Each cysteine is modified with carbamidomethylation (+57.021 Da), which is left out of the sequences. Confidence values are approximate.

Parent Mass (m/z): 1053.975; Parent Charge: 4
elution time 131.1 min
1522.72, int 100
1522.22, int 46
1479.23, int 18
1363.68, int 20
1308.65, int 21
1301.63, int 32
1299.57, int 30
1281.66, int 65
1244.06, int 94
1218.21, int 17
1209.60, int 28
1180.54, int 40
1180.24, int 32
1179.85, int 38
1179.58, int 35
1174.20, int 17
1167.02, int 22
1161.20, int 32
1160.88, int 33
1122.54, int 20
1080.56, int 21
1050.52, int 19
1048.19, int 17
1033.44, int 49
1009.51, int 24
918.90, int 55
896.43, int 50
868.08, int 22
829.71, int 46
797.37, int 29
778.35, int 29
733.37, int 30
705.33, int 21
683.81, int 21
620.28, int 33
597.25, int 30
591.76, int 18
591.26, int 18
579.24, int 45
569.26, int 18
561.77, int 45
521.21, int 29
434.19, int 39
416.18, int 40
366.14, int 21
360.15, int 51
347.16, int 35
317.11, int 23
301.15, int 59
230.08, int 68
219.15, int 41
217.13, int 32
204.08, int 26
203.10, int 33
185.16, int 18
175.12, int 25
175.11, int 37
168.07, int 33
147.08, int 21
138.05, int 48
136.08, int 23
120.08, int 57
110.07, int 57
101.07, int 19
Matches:
#1 DNSPFDGPGGNLAHAFQPGPGIGGDAHFDEDERWTNNFR picked at isotope +1	weak
Measured neutral mass: 4211.871 Da (M+1 peak)
Peaks accounted for:
1244.06,y22^2
230.08,b2
110.07,immonium H
120.08,immonium F
918.90,y14^2
360.15,internal-PFD
1033.44,y17^2
829.71,y22^3
561.77,y8^2
1299.57,y23-NH3^2
778.35,y20^3
175.12,y1
317.11,b3
1167.02,y20^2
683.81,y10^2
1122.54,y8
101.07,immonium Q

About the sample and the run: The analysed material came from Homo sapiens. Digested with trypsin. The technique used to fragment the peptides was HCD.